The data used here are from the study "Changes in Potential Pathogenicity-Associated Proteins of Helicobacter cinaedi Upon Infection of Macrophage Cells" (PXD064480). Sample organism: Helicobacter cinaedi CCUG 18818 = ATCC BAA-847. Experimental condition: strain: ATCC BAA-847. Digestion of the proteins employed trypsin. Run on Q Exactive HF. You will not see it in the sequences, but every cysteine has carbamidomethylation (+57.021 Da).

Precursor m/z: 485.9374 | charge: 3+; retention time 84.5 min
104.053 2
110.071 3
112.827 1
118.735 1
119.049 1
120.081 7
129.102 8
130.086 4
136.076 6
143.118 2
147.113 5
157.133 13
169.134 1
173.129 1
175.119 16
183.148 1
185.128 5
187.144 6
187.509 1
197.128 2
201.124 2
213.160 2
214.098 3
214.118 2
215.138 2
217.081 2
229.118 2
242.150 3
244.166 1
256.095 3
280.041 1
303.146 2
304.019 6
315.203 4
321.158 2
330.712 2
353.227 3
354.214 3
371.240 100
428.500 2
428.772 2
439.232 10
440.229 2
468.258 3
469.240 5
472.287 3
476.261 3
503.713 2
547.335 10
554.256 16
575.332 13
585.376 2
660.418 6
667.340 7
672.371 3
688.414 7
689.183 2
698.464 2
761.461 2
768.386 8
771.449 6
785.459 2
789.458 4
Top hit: YRVGVITLDTYR (confidence 0.99)
Modifications: none
Chemical formula: C66H106N18O19
Calculated mass: 1454.7882 Da
Precursor mass error: +1.5 ppm
Backbone bonds with an ion: 7 of 11
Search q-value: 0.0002
Protein: Flagellar biosynthesis protein FlhF (flhF, A0AAI8QG44)
Taxon: Helicobacter cinaedi
Observed mass: 1454.790 Da
Fragment matches:
136.076,immonium Y
175.119,y1
303.146,b2-17
321.158,y2-17
439.232,y3
476.261,b4
547.335,a5
554.256,y4
575.332,b5
660.418,a6
667.340,y5
688.414,b6
761.461,a7
768.386,y6
771.449,b7-18
789.458,b7